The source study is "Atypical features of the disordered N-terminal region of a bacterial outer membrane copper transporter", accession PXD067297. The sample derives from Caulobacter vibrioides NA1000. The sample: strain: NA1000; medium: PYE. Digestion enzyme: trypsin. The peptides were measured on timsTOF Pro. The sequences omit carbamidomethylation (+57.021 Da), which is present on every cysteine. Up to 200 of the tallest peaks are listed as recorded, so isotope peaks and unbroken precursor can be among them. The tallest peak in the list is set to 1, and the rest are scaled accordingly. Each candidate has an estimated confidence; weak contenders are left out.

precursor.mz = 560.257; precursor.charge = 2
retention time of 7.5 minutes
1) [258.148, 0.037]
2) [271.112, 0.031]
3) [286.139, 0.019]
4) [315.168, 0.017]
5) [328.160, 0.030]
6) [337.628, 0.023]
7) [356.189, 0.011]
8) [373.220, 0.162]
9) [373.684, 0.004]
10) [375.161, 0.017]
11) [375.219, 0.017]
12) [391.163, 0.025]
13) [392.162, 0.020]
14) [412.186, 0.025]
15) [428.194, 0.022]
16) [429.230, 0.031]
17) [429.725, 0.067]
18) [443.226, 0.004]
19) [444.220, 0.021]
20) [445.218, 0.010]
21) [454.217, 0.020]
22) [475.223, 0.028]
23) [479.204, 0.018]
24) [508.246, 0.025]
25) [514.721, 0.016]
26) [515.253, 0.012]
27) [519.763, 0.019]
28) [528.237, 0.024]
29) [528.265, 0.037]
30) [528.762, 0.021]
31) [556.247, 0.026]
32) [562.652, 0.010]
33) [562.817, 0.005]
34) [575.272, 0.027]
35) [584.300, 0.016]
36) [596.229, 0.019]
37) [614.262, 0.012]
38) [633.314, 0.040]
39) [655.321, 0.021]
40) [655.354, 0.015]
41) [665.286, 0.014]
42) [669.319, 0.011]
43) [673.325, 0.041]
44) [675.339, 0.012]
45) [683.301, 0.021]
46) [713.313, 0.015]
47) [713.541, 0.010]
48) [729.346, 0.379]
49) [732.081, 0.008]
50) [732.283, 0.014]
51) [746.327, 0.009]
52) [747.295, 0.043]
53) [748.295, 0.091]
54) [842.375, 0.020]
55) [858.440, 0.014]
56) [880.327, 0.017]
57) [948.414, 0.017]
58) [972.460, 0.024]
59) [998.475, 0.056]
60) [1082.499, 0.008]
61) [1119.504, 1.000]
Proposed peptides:
  M(ox)DKPGSDPTR (0.99)
Calculated mass: 1118.5026 Da
Matched intensity: 61%
Cleavages seen: 5 of 9
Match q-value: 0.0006
Protein match: Translation initiation factor IF-2 (infB, Q9AC25)
Position in protein: 617-626
Species: Caulobacter vibrioides
Measured neutral mass: 1118.499 Da
Order not fixed by the main ion series: P4-G5, S6-D7, P8-R10
Peak assignments: 373.220 = y3 +PTR | 575.272 = y5 +SD | 729.346 = y7 +PG | 429.230 = y8 2+ +K | 972.460 = y9 +D | 391.163 = b3 +M(ox)DK | 747.295 = b7 | 356.189 = y3-NH3 | 614.262 = b6-H2O | 683.301 = b7-CH4SO | 1119.504 = parent